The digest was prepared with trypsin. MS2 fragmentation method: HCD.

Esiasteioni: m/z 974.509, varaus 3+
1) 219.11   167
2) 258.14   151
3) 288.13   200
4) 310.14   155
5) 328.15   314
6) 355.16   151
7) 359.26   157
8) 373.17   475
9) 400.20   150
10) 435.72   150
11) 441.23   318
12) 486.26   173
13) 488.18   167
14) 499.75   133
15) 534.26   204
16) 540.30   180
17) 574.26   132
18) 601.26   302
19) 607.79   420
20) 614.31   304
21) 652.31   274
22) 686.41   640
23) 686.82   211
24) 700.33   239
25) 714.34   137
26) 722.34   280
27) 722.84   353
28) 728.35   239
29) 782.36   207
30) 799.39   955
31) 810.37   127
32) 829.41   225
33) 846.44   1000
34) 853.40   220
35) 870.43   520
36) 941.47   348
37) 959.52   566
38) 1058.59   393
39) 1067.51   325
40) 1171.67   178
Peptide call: [Carbamidomethyl]-LSDLQNAAAGSFASAFAALVLC[Carbamidomethyl]PTELVK
Confidence: 70%
Alternative assignments: n/a
Precursor neutral mass: 2920.505 Da
Peak identities: 219.11 internal FA; 258.14 b2; 310.14 internal PTE-H2O; 328.15 internal PTE; 355.16 b3-H2O; 359.26 y3; 373.17 b3; 441.23 internal PTEL; 486.26 b4; 488.18 internal C[Carbamidomethyl]PTE; 540.30 internal PTELV; 614.31 b5; 686.41 y6; 728.35 b6; 782.36 b7-NH3; 799.39 b7; 829.41 y7-NH3; 846.44 y7; 853.40 b8-NH3; 870.43 b8; 941.47 b9; 959.52 y8; 1058.59 y9; 1067.51 b11-H2O; 1171.67 y10